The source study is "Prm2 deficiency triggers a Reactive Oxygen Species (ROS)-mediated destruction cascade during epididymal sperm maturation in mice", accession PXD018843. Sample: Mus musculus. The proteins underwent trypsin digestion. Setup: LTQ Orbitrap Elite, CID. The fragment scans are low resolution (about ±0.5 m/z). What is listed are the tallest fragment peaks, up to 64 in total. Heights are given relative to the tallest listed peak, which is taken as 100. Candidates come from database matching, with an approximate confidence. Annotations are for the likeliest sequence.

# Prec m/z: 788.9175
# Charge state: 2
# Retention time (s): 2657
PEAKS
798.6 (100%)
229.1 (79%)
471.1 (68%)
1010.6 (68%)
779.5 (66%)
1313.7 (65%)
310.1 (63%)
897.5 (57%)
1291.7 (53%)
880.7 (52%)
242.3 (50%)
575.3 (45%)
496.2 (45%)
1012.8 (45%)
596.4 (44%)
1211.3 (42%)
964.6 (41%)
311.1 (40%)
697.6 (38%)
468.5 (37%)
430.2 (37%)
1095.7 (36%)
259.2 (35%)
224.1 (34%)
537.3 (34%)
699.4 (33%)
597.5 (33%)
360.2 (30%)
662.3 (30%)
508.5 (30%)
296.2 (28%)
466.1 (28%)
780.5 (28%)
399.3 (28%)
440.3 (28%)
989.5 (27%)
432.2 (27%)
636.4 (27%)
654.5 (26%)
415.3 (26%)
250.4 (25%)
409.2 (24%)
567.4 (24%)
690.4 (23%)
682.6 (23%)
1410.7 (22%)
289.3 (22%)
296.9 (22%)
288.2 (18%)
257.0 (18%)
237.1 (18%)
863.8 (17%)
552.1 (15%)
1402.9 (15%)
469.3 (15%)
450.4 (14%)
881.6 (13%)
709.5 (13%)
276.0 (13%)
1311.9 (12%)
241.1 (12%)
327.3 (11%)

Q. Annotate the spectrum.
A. [(288.2, "y2"), (596.4, "y5"), (697.6, "y6"), (798.6, "y7"), (897.5, "y8"), (1010.6, "y9"), (1311.9, "y11"), (567.4, "b5"), (779.5, "b7"), (880.7, "b8"), (1095.7, "b10"), (1402.9, "b13"), (327.3, "y3-H2O"), (662.3, "b6-H2O"), (780.5, "b7 isotope"), (881.6, "b8 isotope")]

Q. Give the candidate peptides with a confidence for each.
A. APPDWLVTTNHGLR
ID confidence: 99%

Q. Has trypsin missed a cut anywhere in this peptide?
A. No.